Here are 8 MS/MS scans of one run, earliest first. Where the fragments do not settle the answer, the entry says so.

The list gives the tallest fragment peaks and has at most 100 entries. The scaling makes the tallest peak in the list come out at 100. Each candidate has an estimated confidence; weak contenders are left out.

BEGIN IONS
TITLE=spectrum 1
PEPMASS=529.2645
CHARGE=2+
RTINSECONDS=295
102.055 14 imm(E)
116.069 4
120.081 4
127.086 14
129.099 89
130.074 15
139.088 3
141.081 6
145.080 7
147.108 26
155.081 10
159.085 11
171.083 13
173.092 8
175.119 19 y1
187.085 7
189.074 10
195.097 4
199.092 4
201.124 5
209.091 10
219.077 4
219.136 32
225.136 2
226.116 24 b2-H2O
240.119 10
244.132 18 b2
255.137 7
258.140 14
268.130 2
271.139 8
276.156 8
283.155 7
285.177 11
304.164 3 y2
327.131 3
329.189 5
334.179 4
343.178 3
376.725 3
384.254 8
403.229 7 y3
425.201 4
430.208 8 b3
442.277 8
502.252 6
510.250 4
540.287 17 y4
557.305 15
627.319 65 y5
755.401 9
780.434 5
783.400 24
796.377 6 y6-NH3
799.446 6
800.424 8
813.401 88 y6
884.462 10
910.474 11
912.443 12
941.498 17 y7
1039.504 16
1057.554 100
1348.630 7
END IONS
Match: DKWSHVER with an M+1 precursor
Est. probability: 0.99
Other possibilities: nothing close

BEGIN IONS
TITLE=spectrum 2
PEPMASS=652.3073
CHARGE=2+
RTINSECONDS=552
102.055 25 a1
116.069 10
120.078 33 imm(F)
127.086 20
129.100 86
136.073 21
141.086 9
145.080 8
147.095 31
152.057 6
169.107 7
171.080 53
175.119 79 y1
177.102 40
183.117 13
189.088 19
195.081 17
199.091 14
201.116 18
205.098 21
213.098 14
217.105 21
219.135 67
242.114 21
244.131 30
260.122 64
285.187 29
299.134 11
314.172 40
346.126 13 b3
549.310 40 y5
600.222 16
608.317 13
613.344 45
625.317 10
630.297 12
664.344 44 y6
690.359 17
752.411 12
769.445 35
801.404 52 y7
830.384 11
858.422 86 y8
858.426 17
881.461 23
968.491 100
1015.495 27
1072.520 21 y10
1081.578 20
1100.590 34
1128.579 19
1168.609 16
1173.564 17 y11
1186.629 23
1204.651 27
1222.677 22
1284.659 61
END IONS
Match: ETDVGHDAGVFR with an M+1 precursor
Est. probability: 0.99
Other possibilities: nothing close

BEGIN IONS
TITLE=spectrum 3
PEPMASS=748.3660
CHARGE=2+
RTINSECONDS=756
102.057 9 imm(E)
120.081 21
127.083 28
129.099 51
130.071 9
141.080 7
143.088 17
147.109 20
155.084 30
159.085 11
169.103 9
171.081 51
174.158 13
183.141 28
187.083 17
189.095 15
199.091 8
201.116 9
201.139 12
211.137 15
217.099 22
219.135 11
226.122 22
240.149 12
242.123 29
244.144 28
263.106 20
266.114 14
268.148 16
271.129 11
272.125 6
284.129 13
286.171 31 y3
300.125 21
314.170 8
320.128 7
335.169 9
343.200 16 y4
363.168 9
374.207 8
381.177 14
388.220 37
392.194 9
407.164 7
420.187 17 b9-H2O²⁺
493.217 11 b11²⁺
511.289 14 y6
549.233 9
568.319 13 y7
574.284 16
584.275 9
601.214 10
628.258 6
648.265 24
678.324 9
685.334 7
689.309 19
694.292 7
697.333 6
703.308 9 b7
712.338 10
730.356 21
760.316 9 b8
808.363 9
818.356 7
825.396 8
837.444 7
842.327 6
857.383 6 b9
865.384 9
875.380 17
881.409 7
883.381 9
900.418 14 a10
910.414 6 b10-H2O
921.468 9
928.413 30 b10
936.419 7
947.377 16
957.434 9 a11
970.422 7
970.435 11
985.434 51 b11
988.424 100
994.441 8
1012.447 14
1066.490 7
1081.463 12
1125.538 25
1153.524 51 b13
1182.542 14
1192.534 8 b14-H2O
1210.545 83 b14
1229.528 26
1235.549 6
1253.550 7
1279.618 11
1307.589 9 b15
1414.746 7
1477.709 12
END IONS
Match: SGDRGETGPAGPAGPIG
Est. probability: 0.90
Other possibilities: nothing close

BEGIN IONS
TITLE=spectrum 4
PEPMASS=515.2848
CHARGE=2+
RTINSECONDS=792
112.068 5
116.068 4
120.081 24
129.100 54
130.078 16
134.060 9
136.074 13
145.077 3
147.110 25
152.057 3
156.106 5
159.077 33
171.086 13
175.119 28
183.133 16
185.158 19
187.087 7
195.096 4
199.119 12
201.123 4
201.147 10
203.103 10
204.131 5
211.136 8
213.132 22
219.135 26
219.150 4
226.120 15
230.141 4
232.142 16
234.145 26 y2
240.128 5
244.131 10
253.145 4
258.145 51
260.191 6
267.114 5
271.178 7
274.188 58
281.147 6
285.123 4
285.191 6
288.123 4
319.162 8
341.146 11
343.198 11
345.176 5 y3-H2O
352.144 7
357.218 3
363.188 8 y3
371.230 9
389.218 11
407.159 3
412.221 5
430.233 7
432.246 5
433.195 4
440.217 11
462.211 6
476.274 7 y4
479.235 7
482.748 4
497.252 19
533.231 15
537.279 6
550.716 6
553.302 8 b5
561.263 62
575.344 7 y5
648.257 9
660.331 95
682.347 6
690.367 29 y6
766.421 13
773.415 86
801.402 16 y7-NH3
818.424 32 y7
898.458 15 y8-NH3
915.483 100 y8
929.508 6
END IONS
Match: LPQDVIESK with an M+1 precursor
Est. probability: 0.99
Other possibilities: nothing close

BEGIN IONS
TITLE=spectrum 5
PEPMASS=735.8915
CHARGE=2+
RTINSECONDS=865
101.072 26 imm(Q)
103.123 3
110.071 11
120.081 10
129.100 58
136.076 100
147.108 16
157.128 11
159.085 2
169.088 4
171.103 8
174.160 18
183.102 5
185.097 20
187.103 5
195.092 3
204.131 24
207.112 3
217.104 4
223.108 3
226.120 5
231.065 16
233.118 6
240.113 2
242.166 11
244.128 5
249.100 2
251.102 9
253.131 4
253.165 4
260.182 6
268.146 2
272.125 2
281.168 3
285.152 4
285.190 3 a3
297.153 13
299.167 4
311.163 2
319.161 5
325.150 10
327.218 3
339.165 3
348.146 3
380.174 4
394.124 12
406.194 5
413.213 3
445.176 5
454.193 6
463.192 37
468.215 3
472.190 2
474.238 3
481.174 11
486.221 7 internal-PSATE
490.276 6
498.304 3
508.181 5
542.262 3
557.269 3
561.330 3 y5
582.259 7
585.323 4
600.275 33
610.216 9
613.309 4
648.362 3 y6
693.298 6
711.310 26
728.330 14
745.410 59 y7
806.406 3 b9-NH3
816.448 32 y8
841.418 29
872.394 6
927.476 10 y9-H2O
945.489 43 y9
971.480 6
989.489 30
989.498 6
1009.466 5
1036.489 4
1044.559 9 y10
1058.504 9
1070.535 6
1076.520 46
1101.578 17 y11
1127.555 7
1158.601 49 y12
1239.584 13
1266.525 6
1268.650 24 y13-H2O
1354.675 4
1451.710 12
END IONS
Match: IAQGGVEAPSATEIK
Est. probability: 0.99
Other possibilities: nothing close

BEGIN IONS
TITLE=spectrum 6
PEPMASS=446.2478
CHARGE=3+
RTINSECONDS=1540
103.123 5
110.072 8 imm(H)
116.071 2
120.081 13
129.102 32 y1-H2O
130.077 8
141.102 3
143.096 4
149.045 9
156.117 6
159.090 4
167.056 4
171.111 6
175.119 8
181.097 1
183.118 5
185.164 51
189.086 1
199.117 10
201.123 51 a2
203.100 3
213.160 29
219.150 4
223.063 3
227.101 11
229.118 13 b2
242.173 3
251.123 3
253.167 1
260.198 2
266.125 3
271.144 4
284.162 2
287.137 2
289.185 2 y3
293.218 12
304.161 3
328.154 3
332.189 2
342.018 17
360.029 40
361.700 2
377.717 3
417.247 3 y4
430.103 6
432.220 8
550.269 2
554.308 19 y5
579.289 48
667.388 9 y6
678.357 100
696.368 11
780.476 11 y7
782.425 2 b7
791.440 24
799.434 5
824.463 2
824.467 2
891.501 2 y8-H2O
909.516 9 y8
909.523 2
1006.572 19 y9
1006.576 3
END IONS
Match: DLTPELIHQAAK with an M+1 precursor
Est. probability: 0.99
Other possibilities: nothing close

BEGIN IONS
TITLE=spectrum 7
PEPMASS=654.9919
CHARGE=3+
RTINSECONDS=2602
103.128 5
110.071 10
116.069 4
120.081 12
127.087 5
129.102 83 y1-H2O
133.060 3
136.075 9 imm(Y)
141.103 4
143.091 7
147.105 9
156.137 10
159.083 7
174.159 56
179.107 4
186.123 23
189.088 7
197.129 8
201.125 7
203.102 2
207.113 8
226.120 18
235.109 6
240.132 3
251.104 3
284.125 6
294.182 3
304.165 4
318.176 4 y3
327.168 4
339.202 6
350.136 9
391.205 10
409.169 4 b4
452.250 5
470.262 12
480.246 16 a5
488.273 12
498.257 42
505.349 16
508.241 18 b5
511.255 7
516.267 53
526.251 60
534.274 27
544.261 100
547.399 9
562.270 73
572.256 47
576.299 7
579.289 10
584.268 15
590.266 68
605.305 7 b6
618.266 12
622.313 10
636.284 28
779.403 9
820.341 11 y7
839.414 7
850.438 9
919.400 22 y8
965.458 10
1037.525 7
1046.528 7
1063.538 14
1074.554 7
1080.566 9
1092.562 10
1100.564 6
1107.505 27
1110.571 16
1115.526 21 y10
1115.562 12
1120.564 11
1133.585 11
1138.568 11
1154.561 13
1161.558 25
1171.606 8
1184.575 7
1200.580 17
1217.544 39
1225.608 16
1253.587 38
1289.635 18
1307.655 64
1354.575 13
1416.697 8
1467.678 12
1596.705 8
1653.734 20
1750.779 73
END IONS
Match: TGSYVPQLPVVEDEEGNK with an M+2 precursor
Est. probability: 0.50
Other possibilities: nothing close

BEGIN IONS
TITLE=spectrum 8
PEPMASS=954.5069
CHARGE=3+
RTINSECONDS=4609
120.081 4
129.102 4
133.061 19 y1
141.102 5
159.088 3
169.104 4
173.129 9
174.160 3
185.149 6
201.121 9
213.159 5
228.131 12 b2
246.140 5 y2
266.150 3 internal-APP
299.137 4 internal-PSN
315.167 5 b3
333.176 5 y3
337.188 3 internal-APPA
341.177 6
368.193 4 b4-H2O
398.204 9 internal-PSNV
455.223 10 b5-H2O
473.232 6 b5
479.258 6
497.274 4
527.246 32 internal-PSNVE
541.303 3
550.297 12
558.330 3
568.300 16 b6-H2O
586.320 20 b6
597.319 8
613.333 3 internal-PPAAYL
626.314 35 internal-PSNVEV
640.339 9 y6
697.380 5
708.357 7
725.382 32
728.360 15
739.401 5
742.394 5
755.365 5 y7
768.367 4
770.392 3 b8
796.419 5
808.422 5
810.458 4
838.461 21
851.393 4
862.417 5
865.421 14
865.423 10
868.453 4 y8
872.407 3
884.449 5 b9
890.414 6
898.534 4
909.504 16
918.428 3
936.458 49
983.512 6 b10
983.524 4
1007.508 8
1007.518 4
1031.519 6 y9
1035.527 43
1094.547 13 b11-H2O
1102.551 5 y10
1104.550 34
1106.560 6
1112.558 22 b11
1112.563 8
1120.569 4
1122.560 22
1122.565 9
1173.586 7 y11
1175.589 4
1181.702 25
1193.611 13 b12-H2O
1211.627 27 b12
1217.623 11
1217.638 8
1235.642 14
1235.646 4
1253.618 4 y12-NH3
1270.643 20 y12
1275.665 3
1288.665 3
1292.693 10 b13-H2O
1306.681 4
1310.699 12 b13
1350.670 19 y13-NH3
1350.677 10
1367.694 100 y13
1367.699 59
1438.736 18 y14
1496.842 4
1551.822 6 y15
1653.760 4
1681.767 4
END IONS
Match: LNSASIPSNVEVVIAPPAAYLDHAVSLN
Est. probability: 0.99
Other possibilities: nothing close

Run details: Protease used: trypsin.